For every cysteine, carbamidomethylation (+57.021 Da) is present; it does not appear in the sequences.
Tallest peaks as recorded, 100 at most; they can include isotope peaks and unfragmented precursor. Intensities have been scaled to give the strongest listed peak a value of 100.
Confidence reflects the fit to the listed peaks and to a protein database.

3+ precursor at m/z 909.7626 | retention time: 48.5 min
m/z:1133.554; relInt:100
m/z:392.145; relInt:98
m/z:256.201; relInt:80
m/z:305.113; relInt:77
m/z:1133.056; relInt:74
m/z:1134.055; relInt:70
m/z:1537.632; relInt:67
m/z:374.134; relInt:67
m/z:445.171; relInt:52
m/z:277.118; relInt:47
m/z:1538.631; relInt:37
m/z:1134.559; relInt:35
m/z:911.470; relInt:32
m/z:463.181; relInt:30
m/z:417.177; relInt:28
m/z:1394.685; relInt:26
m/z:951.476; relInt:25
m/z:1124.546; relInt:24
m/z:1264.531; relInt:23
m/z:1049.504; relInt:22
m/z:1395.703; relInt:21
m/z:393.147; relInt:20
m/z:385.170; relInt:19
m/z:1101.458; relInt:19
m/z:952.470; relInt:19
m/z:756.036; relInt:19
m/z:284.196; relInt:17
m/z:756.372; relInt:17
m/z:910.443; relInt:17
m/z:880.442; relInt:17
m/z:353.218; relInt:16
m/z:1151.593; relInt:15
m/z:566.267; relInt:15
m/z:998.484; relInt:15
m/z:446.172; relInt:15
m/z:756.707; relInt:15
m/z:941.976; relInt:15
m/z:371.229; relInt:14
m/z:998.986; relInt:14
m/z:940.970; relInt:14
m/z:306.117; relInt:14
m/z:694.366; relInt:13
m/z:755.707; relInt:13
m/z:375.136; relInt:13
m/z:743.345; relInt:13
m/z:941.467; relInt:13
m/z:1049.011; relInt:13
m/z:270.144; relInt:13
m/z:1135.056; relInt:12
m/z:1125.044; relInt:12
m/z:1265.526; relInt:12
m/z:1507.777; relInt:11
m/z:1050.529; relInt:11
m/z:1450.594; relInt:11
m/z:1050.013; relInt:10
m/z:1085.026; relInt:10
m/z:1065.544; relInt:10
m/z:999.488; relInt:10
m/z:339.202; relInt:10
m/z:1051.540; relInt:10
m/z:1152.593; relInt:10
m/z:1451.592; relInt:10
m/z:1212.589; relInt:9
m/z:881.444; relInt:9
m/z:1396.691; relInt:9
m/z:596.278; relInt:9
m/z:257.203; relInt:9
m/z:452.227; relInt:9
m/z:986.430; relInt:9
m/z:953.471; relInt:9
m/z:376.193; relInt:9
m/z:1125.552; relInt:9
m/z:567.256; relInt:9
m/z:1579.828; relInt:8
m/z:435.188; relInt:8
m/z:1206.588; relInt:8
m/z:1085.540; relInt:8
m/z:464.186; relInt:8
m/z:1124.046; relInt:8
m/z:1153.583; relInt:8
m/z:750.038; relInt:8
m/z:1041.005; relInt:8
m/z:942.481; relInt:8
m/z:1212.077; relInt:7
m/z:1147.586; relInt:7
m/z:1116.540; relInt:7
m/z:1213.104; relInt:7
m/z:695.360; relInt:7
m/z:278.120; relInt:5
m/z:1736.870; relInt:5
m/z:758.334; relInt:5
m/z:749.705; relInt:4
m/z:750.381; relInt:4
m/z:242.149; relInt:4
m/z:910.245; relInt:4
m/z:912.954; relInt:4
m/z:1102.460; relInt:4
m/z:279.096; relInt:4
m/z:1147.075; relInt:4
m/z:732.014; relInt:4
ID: (+26)-YDSAPATDGSGTALGWTVAWKNNYR
Conf.: probable
Modified residues: an acetaldehyde adduct on the N-terminus
Calculated monoisotopic mass: 2726.2725 Da
Cleavages seen: 16 of 24
Source protein: Streptavidin (P22629)
Precursor neutral mass: 2726.266 Da
Stretches of unproven order: Y1-D2, P5-A6, G9-S10, G11-A13, G15-W16, N23-R25
Peak assignments: y3 at 452.227; y4 at 566.267; y5 at 694.366; y6 at 880.442; y7 at 951.476; y8 at 1050.529; y9 at 1151.593; y11 at 1394.685; y12 at 1507.777; y15 at 1736.870; y17(2+) at 940.970; y18(2+) at 998.484; y19(2+) at 1049.011; y21(2+) at 1133.056; y23(2+) at 1212.077; b2 at 305.113; b3 at 392.145; b4 at 463.181; y21-18(2+) at 1124.046; y21-17(2+) at 1124.546; b3-18 at 374.134; b4-18 at 445.171; a2 at 277.118; a4 at 435.188; internal-ALG at 242.149; internal-PAT at 270.144; internal-PATD at 385.170; a2+i at 278.120; b2+i at 306.117; b3-18+i at 375.136; b3+i at 393.147; b4-18+i at 446.172; b4+i at 464.186; y6+i at 881.444; y17(2+)+i at 941.467; y17(2+)+2i at 941.976; y17(2+)+3i at 942.481; y7+i at 952.470; y7+2i at 953.471; y18(2+)+i at 998.986; y18(2+)+2i at 999.488; y19(2+)+i at 1049.504; y19(2+)+2i at 1050.013; y8+i at 1051.540; y21-17(2+)+i at 1125.044; y21-17(2+)+2i at 1125.552; y21(2+)+i at 1133.554; y21(2+)+2i at 1134.055; y21(2+)+3i at 1134.559; y9+i at 1152.593; y23(2+)+i at 1212.589

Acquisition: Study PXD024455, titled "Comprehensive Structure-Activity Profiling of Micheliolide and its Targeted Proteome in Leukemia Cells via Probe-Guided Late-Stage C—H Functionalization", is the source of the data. The specimen is from Homo sapiens. The sample: strain: M9-ENL1; material: cell lysate; extract: neutravidin pull-down with biotinylated micheliolide probe. Enzymatic digestion was performed using trypsin. Instrument and fragmentation method: Q Exactive Plus, HCD.